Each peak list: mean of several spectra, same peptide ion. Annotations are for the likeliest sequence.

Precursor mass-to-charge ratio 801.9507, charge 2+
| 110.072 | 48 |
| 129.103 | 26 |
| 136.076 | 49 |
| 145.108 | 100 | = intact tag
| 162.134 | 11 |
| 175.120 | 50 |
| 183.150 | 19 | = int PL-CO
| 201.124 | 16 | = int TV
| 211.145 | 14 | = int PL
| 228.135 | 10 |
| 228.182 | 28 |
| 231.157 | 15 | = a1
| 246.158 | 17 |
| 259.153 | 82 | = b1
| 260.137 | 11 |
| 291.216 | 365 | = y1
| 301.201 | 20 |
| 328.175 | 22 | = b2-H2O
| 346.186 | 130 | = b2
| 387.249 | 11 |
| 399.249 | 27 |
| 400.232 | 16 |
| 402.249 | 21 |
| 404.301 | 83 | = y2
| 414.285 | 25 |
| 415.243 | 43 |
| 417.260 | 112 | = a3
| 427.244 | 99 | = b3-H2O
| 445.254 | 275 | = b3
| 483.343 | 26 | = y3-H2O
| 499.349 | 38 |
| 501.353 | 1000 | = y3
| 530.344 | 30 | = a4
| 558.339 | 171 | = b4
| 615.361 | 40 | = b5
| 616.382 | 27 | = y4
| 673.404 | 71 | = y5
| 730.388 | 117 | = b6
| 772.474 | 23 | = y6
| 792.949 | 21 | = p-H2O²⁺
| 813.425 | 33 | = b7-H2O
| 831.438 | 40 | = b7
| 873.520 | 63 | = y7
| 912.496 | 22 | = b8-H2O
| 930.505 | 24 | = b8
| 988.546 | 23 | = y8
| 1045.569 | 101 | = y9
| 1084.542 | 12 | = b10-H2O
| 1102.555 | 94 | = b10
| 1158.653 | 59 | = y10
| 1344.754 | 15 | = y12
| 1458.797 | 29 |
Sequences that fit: {"(itraq4)-NSVIGDTVGDPLK(itraq4)": "99%"}
Chemical formula: C64[13C]6H119N17[15N]2O23 | Theoretical neutral mass: 1601.8868 Da | Bond coverage: 12 of 12 | Order not fixed by the main ion series: none

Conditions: Sample species: Plasmodium falciparum. Fragmentation | HCD.